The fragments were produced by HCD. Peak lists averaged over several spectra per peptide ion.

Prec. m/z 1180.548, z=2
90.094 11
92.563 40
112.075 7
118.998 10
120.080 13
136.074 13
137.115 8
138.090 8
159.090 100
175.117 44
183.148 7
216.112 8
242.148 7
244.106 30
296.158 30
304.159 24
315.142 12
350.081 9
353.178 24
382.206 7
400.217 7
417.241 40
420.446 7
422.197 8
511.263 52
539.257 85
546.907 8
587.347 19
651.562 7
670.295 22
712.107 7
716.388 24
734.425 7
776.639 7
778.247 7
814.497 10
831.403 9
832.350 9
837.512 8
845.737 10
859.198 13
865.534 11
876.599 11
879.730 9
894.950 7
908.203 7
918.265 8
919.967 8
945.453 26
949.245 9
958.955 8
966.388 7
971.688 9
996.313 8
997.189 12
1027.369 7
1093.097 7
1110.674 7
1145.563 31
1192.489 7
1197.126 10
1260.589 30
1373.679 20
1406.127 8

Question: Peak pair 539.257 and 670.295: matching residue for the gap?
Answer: The gap amounts to 131.038; the matching residue is methionine (M) at residue mass 131.040.

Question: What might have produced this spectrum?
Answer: E(pyro)LAGWMCDVLDSINDEAVIER - confident

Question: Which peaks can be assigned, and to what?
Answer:
* 159.090 = imm W
* 539.257 = b5
* 511.263 = a5
* 175.117 = y1
* 417.241 = y3
* 1145.563 = y10
* 296.158 = b3
* 1260.589 = y11
* 244.106 = GW internal
* 945.453 = y8
* 353.178 = b4
* 716.388 = y6
* 304.159 = y2
* 670.295 = b6
* 1373.679 = y12
* 587.347 = y5
* 315.142 = AGW internal
* 350.081 = MCD internal
* 216.112 = GW-CO internal
* 400.217 = y3-NH3
* 242.148 = LAG internal

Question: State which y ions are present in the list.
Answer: y1, y2, y3, y5, y6, y8, y10, y11 and y12.

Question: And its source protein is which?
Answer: Serine hydroxymethyltransferase (glyA, P0A825), residues 381 to 401.

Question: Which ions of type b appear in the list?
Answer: b3, b4, b5 and b6.